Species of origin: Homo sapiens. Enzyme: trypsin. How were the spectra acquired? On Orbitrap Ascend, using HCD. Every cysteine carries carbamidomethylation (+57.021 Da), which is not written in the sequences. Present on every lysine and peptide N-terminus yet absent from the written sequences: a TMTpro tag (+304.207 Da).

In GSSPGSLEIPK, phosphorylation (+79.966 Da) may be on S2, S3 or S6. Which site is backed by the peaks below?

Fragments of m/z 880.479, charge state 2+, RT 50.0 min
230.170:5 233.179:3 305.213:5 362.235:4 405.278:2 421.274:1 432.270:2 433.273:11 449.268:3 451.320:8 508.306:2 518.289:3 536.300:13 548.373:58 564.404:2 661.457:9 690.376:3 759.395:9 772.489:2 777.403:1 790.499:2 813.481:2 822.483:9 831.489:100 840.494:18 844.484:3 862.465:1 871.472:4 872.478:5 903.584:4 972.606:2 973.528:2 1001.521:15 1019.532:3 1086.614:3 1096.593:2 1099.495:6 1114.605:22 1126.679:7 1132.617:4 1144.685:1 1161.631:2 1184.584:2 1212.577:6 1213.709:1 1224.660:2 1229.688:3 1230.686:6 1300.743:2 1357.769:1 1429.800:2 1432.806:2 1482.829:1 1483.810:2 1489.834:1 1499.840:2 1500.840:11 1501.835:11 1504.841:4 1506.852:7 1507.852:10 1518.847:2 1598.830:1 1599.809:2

S6 fits b3 at 536.300, b5 at 690.376 and y8 at 1224.660; the alternative, S3, fails to. S6 fits b2 at 449.268, b3 at 536.300 and b5 at 690.376; the alternative, S2, fails to. The site is S6, that is, GSSPGS[Phospho]LEIPK.

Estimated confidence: very high, 99%
Assigned peaks: 305.21 tag ion | 362.24 b1 | 421.27 a2 | 449.27 b2 | 451.32 y1 | 508.31 a3 | 518.29 b3-H2O | 536.30 b3 | 548.37 y2 | 661.46 y3 | 690.38 b5 | 759.40 b6-H3PO4 | 772.49 y4-H2O | 790.50 y4 | 831.49 precursor-H3PO4(2+) | 871.47 precursor-H2O(2+) | 872.48 b7-H3PO4 | 903.58 y5 | 972.61 y6-H3PO4 | 1001.52 b8-H3PO4 | 1099.50 b8 | 1114.61 b9-H3PO4 | 1126.68 y8-H3PO4 | 1184.58 a9 | 1212.58 b9 | 1213.71 y9-H3PO4 | 1224.66 y8 | 1300.74 y10-H3PO4